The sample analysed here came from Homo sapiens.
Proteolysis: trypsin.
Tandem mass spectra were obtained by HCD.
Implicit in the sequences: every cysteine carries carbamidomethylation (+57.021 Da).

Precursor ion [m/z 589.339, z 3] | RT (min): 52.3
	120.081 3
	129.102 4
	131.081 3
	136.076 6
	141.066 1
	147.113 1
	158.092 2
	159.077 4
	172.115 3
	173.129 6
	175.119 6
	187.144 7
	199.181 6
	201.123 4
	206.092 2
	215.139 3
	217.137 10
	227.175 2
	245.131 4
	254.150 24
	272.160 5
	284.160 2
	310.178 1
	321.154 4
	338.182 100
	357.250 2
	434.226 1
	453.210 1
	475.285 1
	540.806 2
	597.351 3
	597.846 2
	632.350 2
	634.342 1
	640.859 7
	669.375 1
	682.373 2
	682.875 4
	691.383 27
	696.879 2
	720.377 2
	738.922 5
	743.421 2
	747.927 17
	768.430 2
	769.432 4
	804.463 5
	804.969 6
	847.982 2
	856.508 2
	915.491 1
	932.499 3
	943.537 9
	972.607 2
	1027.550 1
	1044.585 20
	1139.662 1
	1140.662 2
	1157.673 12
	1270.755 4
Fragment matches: 338.18 y2 | 691.38 y11^2 | 254.15 b3-18 | 747.93 y12^2 | 217.14 internal LM-28 | 187.14 internal LT-28 | 640.86 y10^2 | 175.12 y1 | 804.97 y13^2 iso1 | 173.13 internal SL-28 | 136.08 Y immonium | 199.18 internal LL-28 | 738.92 y12-18^2 | 804.46 y13^2 | 272.16 b3 | 245.13 internal LM | 321.15 y2-17 | 159.08 b2 | 201.12 internal SL | 682.88 y11-17^2 | 215.14 internal LT | 597.35 y9^2 | 131.08 a2 | 227.18 internal LL | 682.37 y11-18^2 | 1140.66 b11-17 | 720.38 y5-17 | 632.35 y10-17^2 | 540.81 y8^2 | 158.09 y1-17 | 847.98 y14^2 | 141.07 b2-18 | 453.21 y3 | 475.29 y7^2
Peptide call: ASLLTSLMLVKRDYR - secure
Mods: none; Elemental formula: C78H136N22O22S; Calculated mass: 1764.9920 Da; From protein: Radial spoke head protein 9 homolog (RSPH9, Q9H1X1); Position in protein: 26-40; Order not fixed by the main ion series: L9-R12